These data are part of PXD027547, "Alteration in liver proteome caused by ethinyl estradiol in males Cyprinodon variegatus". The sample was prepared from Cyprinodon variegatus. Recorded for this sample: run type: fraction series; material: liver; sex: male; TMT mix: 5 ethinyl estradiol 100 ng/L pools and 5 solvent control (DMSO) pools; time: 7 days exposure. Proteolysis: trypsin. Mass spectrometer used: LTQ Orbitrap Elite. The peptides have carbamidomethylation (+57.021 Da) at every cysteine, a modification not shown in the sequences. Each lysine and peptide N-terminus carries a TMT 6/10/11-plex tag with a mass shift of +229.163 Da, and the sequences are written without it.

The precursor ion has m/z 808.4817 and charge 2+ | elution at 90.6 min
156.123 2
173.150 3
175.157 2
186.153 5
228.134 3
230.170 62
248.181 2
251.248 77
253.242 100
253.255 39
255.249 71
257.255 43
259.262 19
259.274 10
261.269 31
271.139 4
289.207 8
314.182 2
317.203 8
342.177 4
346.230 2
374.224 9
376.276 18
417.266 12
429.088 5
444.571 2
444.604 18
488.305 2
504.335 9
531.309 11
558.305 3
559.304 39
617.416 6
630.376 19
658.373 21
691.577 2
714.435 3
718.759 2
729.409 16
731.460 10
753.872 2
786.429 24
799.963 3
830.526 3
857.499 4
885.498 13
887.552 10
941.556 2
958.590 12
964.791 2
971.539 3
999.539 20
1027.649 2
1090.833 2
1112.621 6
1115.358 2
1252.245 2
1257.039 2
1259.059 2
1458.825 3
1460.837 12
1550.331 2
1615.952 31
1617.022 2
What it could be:
1. SGANVAGVNLQK, near certain
PTMs: only the fixed ones | Chemical formula: C64[13C]8H124N18[15N]2O21 | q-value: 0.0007 | Source protein: L-lactate dehydrogenase (A0A3Q2GQM8) | Precursor neutral mass: 1614.949 Da | Specificity: one end was not made by the enzyme | Stretches of unproven order: A3-N4
Assignments: 228.134 -> VAG internal, 230.170 -> tag ion, 271.139 -> GVN internal, 289.207 -> a1, 317.203 -> b1, 342.177 -> GANV internal, 346.230 -> a2, 374.224 -> b2, 376.276 -> y1, 417.266 -> a3, 504.335 -> y2, 531.309 -> a4, 559.304 -> b4, 617.416 -> y3, 630.376 -> a5, 658.373 -> b5, 714.435 -> y4-17, 729.409 -> b6, 731.460 -> y4, 786.429 -> b7, 799.963 -> precursor-17^2, 830.526 -> y5, 857.499 -> a8, 885.498 -> b8, 887.552 -> y6, 941.556 -> y7-17, 958.590 -> y7, 999.539 -> b9, 1112.621 -> b10, 1615.952 -> precursor